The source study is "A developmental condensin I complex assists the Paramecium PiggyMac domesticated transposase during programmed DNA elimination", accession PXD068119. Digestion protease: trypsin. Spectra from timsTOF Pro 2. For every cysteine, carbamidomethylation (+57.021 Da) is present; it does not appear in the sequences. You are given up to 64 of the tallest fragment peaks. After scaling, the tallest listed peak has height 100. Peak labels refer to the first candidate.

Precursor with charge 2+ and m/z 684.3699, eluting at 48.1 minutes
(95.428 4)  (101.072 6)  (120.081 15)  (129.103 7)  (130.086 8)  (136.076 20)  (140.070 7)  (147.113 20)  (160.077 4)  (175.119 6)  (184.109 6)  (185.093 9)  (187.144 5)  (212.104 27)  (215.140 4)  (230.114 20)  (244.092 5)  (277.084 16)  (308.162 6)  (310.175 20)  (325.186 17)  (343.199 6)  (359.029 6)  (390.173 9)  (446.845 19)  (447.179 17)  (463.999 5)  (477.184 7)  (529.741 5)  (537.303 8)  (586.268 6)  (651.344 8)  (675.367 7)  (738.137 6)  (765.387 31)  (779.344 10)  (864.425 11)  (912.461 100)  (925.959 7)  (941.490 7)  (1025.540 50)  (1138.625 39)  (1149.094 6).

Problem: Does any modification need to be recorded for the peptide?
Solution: No, there is none to report.

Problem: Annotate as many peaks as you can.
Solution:
y1	147.113
y2	310.175
y5	537.303
y6	651.344
y7	765.387
y8	912.461
y9	1025.540
y10	1138.625
b2	230.114
b3	343.199
y1-H2O	129.103
y1-NH3	130.086
b2-H2O	212.104
b3-H2O	325.186
b9-H2O	941.490
a1	101.072
prec-H2O++	675.367
int. TI-CO	187.144
int. TI	215.140
Imm-F	120.081
Imm-Y	136.076

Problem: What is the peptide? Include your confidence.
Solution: QTIIFNNGAVYK (confidence 99%)

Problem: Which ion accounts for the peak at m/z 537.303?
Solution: m/z 537.303 is identified as y5, representing the last 5 residues (GAVYK), charge 1+.

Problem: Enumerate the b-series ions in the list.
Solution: b2 and b3.

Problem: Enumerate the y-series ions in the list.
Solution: y1, y2, y5, y6, y7, y8, y9 and y10.

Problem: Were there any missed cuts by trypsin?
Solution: None were missed.